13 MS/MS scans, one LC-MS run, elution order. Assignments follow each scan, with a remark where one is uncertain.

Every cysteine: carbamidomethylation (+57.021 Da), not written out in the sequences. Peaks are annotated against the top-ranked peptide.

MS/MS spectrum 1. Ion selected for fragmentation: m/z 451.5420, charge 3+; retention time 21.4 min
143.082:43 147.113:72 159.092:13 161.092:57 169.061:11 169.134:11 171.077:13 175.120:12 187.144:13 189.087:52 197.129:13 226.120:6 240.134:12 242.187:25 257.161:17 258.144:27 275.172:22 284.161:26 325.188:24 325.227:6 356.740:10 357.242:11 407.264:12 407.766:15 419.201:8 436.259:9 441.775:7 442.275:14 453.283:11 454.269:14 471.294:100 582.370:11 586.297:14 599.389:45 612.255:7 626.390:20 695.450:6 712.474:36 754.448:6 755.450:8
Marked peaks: 147.113: y1 | 586.297: y7 | 159.092: Imm-W | 169.061: b2-NH3 | 419.201: y9^2 | 612.255: b6-H2O
Rank 1: QGGSWNHGGGPGNK, 0.60

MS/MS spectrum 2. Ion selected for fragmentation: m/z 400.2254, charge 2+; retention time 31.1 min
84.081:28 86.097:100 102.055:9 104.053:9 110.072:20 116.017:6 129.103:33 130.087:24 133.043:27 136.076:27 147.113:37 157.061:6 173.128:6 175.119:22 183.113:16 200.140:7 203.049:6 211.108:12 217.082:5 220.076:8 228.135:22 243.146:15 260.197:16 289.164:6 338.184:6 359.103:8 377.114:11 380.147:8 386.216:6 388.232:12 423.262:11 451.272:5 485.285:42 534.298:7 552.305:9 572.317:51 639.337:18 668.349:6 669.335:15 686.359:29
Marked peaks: 86.097: Imm-L/I | 572.317: y5 | 485.285: y4 | 686.359: y6 | 175.119: y1 | 228.135: b2 | 669.335: y6-NH3 | 243.146: y4^2 | 388.232: y3 | 211.108: b2-NH3 | 200.140: a2 | 668.349: y6-H2O | 289.164: y2
Rank 1: LNSPVNR, 0.99
Chemical formula: C33H58N12O11
Theoretical neutral mass: 798.4348 Da
Precursor mass error: +1.8 ppm

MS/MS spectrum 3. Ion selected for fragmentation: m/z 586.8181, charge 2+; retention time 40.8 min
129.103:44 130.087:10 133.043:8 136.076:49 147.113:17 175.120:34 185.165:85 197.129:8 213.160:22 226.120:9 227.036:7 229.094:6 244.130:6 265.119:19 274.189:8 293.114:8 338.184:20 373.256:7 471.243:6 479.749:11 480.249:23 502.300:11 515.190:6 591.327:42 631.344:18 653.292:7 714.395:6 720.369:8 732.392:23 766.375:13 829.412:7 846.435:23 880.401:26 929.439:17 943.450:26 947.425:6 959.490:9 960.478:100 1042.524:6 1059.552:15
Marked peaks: 960.478: y8 | 185.165: a2 | 175.120: y1 | 943.450: y8-NH3 | 846.435: y7 | 732.392: y6 | 213.160: b2 | 631.344: y5 | 1059.552: y9 | 502.300: y4 | 274.189: y2 | 829.412: y7-NH3 | 373.256: y3 | 229.094: internal NN | 1042.524: y9-NH3
Rank 1: IVNNTEEVVR, 0.99
Chemical formula: C49H85N15O18
Theoretical neutral mass: 1171.6197 Da
Precursor mass error: +1.7 ppm

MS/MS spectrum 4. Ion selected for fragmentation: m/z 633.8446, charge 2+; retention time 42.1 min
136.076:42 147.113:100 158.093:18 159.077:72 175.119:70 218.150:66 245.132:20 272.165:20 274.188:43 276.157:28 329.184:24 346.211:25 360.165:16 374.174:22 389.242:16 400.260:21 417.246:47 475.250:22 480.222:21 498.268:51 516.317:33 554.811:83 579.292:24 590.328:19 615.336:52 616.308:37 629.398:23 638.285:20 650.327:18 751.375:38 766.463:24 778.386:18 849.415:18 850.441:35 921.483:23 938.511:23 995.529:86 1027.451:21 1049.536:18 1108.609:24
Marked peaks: 147.113: y1 | 995.529: y10 | 554.811: y11^2 | 159.077: b2 | 218.150: y2 | 498.268: y10^2 | 417.246: y4 | 751.375: b8 | 850.441: b9 | 516.317: y5 | 346.211: y3 | 766.463: y7 | 329.184: b4 | 1108.609: y11 | 629.398: y6 | 938.511: y9 | 921.483: b10 | 638.285: b7 | 272.165: b3 | 590.328: y12^2 | 1049.536: b11
Rank 1: SALGGDHLVAQAK, 0.99
Chemical formula: C54H91N17O18
Theoretical neutral mass: 1265.6728 Da
Precursor mass error: +1.5 ppm

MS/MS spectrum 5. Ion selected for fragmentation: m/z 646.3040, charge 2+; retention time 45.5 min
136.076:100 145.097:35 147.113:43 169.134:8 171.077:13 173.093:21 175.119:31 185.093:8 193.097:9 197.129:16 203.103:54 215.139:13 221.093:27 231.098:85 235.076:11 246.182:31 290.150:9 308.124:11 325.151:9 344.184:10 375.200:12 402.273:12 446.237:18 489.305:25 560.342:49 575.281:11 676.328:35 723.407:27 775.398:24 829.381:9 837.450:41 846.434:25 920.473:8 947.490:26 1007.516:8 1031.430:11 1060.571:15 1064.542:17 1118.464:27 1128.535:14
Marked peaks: 136.076: Imm-Y | 560.342: y6 | 147.113: y1 | 837.450: y8 | 246.182: y2 | 723.407: y7 | 221.093: b2 | 489.305: y5 | 1064.542: y11-CH4SO | 1128.535: y11 | 402.273: y4 | 235.076: internal SM[+15.9949] | 308.124: b3 | 193.097: a2 | 1007.516: y10-CH4SO
Rank 1: YGSM[+15.9949]NYASGVVK, 0.99
Chemical formula: C56H86N14O19S
Theoretical neutral mass: 1290.5914 Da
Precursor mass error: +1.6 ppm

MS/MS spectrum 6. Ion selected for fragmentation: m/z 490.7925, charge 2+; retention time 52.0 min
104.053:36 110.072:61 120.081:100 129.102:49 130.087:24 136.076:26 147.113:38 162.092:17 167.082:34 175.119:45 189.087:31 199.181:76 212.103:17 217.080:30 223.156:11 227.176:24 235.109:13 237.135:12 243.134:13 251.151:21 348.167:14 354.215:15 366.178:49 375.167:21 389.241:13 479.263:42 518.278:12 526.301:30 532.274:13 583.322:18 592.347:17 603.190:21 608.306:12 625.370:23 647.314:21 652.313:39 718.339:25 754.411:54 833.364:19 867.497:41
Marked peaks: 199.181: a2 | 110.072: Imm-H | 754.411: y6 | 129.102: y1-H2O | 366.178: internal EVH | 479.263: internal LEVH | 867.497: y7 | 147.113: y1 | 526.301: y4 | 130.087: y1-NH3 | 227.176: b2 | 625.370: y5 | 592.347: b5 | 348.167: internal EVH-H2O | 389.241: y3
Rank 1: ILEVHIEK, 0.99
Chemical formula: C45H77N11O13
Theoretical neutral mass: 979.5702 Da
Precursor mass error: +0.2 ppm

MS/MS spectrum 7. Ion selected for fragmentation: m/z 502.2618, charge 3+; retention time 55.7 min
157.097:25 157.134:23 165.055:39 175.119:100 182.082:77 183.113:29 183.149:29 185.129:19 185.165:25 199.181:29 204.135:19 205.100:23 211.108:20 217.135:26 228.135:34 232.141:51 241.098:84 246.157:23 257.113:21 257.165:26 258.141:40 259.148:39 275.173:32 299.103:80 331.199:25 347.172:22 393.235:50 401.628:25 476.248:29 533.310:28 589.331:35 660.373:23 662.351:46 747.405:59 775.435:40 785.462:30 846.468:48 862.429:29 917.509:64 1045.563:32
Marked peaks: 175.119: y1 | 917.509: y8 | 846.468: y7 | 662.351: y5 | 775.435: y6 | 228.135: b2 | 1045.563: y9 | 533.310: y4 | 211.108: b2-NH3
Rank 1: INTMQAALEETKR, 0.90
Chemical formula: C62H109N19O22S
Theoretical neutral mass: 1503.7715 Da
Precursor mass error: -5.3 ppm

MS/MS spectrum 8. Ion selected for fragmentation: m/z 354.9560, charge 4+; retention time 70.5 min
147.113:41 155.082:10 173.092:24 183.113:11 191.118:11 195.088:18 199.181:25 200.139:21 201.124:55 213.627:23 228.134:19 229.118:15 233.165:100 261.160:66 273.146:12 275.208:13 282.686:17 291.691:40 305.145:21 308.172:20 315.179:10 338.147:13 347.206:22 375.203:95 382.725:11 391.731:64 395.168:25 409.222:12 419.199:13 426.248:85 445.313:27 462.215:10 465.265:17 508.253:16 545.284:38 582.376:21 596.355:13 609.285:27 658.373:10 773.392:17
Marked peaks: 233.165: a2 | 375.203: b3 | 261.160: b2 | 391.731: y7^2 | 147.113: y1 | 291.691: y5^2 | 445.313: y4 | 395.168: internal AEHG | 347.206: a3 | 200.139: internal IN-CO | 582.376: y5 | 308.172: internal HGI | 228.134: internal IN | 195.088: internal HG | 465.265: y8^2 | 338.147: internal AEH | 275.208: y2 | 382.725: y7-H2O^2
Rank 1: FINLFAEHGIKK, 0.99
Chemical formula: C68H105N17O16
Theoretical neutral mass: 1415.7925 Da
Precursor mass error: +1.7 ppm

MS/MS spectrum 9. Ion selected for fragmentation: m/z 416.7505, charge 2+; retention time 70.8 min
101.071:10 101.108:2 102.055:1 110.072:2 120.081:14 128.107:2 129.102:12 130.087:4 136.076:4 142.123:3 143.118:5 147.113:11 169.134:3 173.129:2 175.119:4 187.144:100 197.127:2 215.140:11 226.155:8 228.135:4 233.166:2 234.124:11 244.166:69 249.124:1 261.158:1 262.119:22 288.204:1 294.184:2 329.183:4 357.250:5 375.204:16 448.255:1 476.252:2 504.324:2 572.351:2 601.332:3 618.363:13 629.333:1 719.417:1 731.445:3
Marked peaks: 187.144: a2 | 244.166: y2 | 262.119: internal NF | 375.204: internal LNF | 120.081: Imm-F | 618.363: y5 | 129.102: y1-H2O | 215.140: b2 | 234.124: internal NF-CO | 147.113: y1 | 226.155: y2-H2O | 357.250: y3 | 228.135: internal LN | 329.183: b3 | 130.087: y1-NH3 | 601.332: y5-NH3 | 731.445: y6 | 504.324: y4 | 101.108: Imm-K | 476.252: b4 | 197.127: b2-H2O | 448.255: a4
Rank 1: TLNFIPK, 0.99
Chemical formula: C40H65N9O10
Theoretical neutral mass: 831.4854 Da
Precursor mass error: +1.2 ppm

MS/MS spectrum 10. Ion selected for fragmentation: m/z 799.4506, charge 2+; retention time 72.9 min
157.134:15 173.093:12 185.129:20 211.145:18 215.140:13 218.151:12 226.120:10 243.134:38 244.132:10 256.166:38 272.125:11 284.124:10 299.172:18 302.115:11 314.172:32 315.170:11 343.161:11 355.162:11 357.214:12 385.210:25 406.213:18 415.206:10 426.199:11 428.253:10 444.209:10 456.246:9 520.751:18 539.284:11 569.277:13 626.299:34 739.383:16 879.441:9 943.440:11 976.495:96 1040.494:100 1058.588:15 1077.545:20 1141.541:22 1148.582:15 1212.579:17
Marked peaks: 185.129: b2 | 299.172: b3 | 157.134: a2 | 1058.588: y9
Rank 1: LANLQAQQEITQLK, 0.60
Probable co-eluting peptide: AALEATPGM[+15.9949]IGYGMAK/2 at m/z 798.90, with 218.151: y2 | 256.166: b3 | 385.210: b4 | 406.213: y4 | 456.246: b5 | 569.277: y5 | 626.299: y6 | 739.383: y7 | 943.440: y9 | 1040.494: y10 | 1141.541: y11 | 1212.579: y12

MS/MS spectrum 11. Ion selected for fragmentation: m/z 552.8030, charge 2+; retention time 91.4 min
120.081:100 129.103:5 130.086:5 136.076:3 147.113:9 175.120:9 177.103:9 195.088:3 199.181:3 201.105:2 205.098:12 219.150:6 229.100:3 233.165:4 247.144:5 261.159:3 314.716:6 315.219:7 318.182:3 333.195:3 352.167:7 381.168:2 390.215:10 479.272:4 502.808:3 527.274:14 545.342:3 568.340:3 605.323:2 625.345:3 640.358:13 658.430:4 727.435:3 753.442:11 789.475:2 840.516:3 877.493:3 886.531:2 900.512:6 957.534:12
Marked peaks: 120.081: Imm-F | 527.274: y4 | 640.358: y5 | 957.534: y8 | 205.098: b2 | 753.442: y6 | 390.215: y3 | 147.113: y1 | 177.103: a2 | 352.167: b3 | 900.512: y7 | 129.103: y1-H2O | 130.086: y1-NH3 | 233.165: internal FL-CO | 479.272: y8^2 | 318.182: internal GFL | 333.195: y2 | 261.159: internal FL | 195.088: internal HG | 381.168: internal HGW
Rank 1: FGFLLHGWK, 0.99
Chemical formula: C57H77N13O10
Theoretical neutral mass: 1103.5916 Da
Precursor mass error: -0.2 ppm

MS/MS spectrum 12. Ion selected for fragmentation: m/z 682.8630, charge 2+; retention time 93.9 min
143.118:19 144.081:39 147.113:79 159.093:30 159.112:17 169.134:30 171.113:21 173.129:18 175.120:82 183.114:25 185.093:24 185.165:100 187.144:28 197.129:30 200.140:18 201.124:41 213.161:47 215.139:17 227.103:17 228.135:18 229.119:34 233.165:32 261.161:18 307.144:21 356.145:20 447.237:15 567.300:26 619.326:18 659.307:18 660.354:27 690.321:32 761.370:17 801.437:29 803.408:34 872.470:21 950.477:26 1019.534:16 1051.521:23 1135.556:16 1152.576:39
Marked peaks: 185.165: a2 | 147.113: y1 | 213.161: b2 | 1152.576: y9 | 803.408: y6 | 690.321: y5 | 159.093: Imm-W | 950.477: y7 | 1051.521: y8 | 1135.556: y9-NH3 | 447.237: y3
Rank 1: LVTTFLNENWK, 0.99
Chemical formula: C64H97N15O18
Theoretical neutral mass: 1363.7136 Da
Precursor mass error: -1.6 ppm

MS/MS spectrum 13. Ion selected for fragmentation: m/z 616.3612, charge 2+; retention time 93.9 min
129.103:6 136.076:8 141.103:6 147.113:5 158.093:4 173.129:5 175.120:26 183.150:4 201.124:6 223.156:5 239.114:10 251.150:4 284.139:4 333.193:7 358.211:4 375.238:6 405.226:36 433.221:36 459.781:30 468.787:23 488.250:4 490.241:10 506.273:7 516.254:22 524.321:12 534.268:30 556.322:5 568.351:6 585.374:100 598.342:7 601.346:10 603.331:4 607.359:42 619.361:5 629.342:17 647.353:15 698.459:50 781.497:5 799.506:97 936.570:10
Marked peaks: 585.374: y5 | 799.506: y7 | 698.459: y6 | 607.359: precursor-H2O^2 | 433.221: b4 | 405.226: a4 | 534.268: b5 | 459.781: y8-H2O^2 | 175.120: y1 | 468.787: y8^2 | 516.254: b5-H2O | 629.342: b6-H2O | 647.353: b6 | 936.570: y8 | 239.114: internal HT | 506.273: a5 | 375.238: y3 | 568.351: y5-NH3 | 201.124: internal IS | 781.497: y7-H2O | 619.361: a6 | 173.129: internal IS-CO | 223.156: internal LH-CO | 158.093: y1-NH3 | 251.150: internal LH | 358.211: y3-NH3
Rank 1: [-17.0265]-QALHTLPISLR, 0.99
Chemical formula: C56H94N16O15
Theoretical neutral mass: 1230.7085 Da
Precursor mass error: -0.5 ppm

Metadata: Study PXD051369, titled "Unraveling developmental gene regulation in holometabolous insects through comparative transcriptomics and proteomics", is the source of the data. Organism of origin: Bombyx mori. The sample: material: whole animal; time: pupa, day 3 post-pupation; stage: pupa. Protein digestion was performed with trypsin. Instrument: Orbitrap Exploris 480, HCD.